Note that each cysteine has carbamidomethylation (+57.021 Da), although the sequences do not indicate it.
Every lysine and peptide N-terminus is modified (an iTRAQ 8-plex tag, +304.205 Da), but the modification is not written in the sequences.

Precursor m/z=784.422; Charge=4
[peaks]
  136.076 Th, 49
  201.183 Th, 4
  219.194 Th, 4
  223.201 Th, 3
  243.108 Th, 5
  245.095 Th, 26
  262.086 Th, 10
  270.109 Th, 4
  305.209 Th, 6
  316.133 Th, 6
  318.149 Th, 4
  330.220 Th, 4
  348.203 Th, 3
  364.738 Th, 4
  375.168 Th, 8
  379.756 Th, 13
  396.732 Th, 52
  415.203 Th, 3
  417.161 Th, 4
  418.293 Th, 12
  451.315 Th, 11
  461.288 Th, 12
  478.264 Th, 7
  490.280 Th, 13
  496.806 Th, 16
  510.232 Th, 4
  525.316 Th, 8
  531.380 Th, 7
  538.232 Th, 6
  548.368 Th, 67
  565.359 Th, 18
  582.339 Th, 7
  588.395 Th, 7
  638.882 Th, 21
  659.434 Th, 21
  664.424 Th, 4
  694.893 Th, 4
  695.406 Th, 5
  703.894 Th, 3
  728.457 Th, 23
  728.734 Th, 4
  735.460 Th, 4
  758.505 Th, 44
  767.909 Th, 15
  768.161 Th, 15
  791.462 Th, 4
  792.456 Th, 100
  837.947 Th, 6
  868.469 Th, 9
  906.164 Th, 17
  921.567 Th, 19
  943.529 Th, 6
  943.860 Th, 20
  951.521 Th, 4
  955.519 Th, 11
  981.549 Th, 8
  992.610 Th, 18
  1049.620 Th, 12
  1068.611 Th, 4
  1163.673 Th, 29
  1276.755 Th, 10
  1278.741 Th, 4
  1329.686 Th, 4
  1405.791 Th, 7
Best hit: LLGAVYAGNIEGTEIGGM[+15.9949]LYPM[+15.9949]PK 99%
Monoisotopic mass: 3133.6653 Da
Intensity explained: 68%
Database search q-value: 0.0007
Protein: Asparagine--tRNA ligase (PTTT1_LOCUS1633, A0A8J9X0Q3)
Neutral mass: 3133.659 Da
Order not shown by the fragments: G12-I15, G16-M18
Matched peaks: y4+ = 792.456, y2+ = 548.368, y4++ = 396.732, immonium Y = 136.076, b5+ = 758.505, b9+ = 1163.673, internal PM[+15.9949] = 245.095, y4-CH4SO+ = 728.457, b4+ = 659.434, b6+ = 921.567, b7+ = 992.610, b1+ = 418.293, b8+ = 1049.620, y5+ = 955.519, y1+ = 451.315, b10+ = 1276.755, internal GGM[+15.9949] = 262.086, internal IGGM[+15.9949] = 375.168, b11+ = 1405.791, b3+ = 588.395, b2+ = 531.380, y5++ = 478.264, tag ion = 305.209, y3+ = 695.406, internal AGN = 243.108, y9+ = 1329.686, y6+ = 1068.611, internal EGTE = 417.161, internal GM[+15.9949]L = 318.149, y3++ = 348.203

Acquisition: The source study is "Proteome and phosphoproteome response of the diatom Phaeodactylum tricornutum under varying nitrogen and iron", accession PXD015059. The sample was obtained from Phaeodactylum tricornutum. Proteins were digested with trypsin. Mass spectrometer used: LTQ Orbitrap Velos.